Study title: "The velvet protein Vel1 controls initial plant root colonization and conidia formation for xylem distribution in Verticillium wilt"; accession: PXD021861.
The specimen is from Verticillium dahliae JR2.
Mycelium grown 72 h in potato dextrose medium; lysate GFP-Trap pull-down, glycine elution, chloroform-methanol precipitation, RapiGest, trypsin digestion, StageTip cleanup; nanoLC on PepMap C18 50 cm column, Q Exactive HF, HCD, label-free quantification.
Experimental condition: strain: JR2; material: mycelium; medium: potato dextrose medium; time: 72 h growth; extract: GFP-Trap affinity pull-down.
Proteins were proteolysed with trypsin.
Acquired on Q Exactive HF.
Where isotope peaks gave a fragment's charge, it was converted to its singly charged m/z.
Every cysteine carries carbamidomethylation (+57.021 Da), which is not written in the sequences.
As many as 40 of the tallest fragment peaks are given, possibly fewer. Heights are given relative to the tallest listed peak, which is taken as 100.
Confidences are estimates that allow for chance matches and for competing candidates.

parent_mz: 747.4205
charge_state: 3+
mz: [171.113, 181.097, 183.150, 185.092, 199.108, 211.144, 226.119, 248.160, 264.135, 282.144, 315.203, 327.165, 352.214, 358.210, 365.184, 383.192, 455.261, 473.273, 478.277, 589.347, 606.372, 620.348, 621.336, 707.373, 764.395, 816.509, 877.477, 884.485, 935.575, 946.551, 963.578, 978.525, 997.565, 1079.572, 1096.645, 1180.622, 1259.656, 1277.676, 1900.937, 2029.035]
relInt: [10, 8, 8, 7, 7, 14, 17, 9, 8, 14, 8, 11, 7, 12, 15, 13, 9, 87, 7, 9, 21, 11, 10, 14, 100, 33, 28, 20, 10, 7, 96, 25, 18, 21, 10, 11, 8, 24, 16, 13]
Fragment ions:
int. IG	171.113
int. PT-H2O	181.097
int. LP-CO	183.150
int. PT	199.108
int. LP	211.144
int. PQ	226.119
y2+	248.160
int. PQT	327.165
b6++	352.214
y3-H2O+	358.210
y4-H2O+	455.261
y4+	473.273
int. HLNL	478.277
b5-NH3+	589.347
b5+	606.372
y17+++	621.336
y6+	707.373
y7+	764.395
b7+	816.509
y8+	877.477
b16++	884.485
b8-NH3+	946.551
b8+	963.578
y9+	978.525
y10+	1079.572
y11+	1180.622
y12-H2O+	1259.656
y12+	1277.676
Peptide candidates:
1) KHLNLPLFPTTTIGSFPQTK [secure, 99%]
Formula: C105H166N26O28
Intensity explained: 81%
Cleavages seen: 13 of 19
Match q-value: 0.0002
Source protein: 5-methyltetrahydropteroyltriglutamate--homocysteine S-methyltransferase (BJF96_g7492, A0A2J8FR33)
Residues: 427-446
Protein's organism: Verticillium dahliae
Neutral mass: 2239.240 Da
Residues whose order the peaks leave open: K1-L3, N4-L5, S15-F16, P17-Q18, T19-K20